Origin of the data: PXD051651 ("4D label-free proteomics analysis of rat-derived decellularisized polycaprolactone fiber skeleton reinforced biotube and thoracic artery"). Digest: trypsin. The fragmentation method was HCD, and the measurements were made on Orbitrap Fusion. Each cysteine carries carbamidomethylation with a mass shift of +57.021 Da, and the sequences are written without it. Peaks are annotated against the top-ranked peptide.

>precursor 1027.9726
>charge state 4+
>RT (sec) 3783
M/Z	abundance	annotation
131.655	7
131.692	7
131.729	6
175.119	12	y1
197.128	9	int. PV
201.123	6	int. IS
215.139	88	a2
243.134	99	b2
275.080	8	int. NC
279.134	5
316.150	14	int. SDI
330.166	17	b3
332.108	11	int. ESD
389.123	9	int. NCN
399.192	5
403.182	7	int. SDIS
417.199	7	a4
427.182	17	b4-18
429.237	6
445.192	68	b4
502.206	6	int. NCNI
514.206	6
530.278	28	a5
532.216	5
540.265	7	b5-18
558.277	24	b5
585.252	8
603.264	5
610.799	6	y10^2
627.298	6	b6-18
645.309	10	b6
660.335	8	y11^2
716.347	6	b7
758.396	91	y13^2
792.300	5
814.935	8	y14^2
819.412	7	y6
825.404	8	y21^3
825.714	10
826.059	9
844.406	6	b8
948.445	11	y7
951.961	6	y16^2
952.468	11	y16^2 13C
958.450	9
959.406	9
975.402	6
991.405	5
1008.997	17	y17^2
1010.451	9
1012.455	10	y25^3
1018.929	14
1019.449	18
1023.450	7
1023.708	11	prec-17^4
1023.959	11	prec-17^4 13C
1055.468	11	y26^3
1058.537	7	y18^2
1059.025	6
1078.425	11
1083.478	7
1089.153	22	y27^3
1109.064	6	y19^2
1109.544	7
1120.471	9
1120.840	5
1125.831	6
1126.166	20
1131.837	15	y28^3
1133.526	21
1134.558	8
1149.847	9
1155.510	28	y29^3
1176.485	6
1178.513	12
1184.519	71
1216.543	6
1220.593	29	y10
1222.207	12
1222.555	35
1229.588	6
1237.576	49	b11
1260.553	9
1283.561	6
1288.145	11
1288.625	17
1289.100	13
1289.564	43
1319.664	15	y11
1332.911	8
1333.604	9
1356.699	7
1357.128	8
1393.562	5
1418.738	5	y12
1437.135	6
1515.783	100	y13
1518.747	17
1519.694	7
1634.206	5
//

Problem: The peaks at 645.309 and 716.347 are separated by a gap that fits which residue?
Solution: The gap amounts to 71.038; the matching residue is alanine (A) at residue mass 71.037.

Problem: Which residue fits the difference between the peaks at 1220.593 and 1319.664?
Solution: Measured gap 99.071 versus residue mass 99.068: a match to valine (V).

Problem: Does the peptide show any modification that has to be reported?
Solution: None.

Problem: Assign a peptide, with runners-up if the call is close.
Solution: LESDISAQTEYCHTPCTVNCNIPVVSGKECEEIIR
Probability correct: 99%

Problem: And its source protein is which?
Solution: Fibrinogen beta chain (Fgb, P14480), residues 200 to 234.